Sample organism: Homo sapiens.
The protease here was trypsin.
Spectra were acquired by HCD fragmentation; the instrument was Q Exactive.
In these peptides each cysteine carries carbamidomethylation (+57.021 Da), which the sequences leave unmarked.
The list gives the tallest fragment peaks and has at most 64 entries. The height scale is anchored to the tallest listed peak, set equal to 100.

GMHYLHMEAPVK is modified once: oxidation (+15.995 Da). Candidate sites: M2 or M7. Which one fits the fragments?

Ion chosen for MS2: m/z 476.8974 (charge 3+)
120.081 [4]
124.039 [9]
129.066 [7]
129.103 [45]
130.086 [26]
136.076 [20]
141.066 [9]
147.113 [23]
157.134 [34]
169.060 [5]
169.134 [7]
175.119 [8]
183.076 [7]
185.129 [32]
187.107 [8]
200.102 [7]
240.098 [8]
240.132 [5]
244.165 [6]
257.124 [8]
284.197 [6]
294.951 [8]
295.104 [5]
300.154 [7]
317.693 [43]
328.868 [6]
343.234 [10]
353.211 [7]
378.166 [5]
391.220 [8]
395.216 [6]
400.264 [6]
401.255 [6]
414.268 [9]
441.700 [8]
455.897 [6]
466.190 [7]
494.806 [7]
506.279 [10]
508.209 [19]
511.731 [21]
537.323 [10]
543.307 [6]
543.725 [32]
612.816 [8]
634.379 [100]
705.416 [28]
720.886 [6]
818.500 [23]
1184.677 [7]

Site = M2; peptide = GM[+15.9949]HYLHMEAPVK. Take b6++ at 378.166 and y10++ at 612.816: this evidence fits M2 and not M7.

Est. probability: 0.95
Next best: GMHYLHM[+15.9949]EAPVK (0.05)
What each peak is (best match):
147.113 y1
343.234 y3
414.268 y4
543.307 y5
612.816 y10++
378.166 b6++
508.209 b8++
543.725 b9++
129.103 y1-H2O
130.086 y1-NH3
141.066 b2-CH4SO
136.076 Y immonium